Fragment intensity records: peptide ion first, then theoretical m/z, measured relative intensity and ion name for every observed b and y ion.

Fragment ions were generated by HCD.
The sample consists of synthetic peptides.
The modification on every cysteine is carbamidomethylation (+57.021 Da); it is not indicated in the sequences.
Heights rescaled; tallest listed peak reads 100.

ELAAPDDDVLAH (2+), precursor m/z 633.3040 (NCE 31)
156.08=65% "y1"
227.11=14% "y2"
243.13=42% "b2"
314.17=48% "b3"
340.20=14% "y3"
385.21=6% "b4"
439.27=6% "y4"
441.20=71% "y8 2+"
476.72=10% "y9 2+"
554.29=6% "y5"
669.32=10% "y6"
784.35=10% "y7"
881.40=100% "y8"
952.44=18% "y9"
1023.47=21% "y10"

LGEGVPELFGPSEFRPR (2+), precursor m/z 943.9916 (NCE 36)
171.11=21% "b2"
175.12=14% "y1"
272.17=16% "y2"
300.16=11% "b3"
357.18=40% "b4"
546.78=9% "y9 2+"
575.34=11% "y4"
603.32=31% "y10 2+"
716.37=100% "y12 2+"
765.91=11% "y13 2+"
794.42=27% "y14 2+"
888.47=11% "y7"
945.49=28% "y8"
1092.56=19% "y9"
1205.64=6% "y10"
1334.69=6% "y11"
1431.74=45% "y12"

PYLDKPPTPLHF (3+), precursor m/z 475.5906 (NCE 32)
166.09=31% "y1"
257.14=3% "y4 2+"
261.12=45% "b2"
303.15=53% "y2"
356.19=6% "y6 2+"
357.69=9% "b6 2+"
374.21=11% "b3"
404.72=43% "y7 2+"
406.22=2% "b7 2+"
416.23=5% "y3"
456.74=4% "b8 2+"
468.77=7% "y8 2+"
489.23=21% "b4"
505.27=5% "b9 2+"
513.28=57% "y4"
526.28=3% "y9 2+"
561.81=4% "b10 2+"
582.82=7% "y10 2+"
614.33=10% "y5"
617.33=14% "b5"
630.34=2% "b11 2+"
664.36=9% "y11 2+"
711.38=35% "y6"
714.38=4% "b6"
808.44=100% "y7"
912.48=3% "b8"
936.53=4% "y8"
1051.56=10% "y9"
1122.62=1% "b10"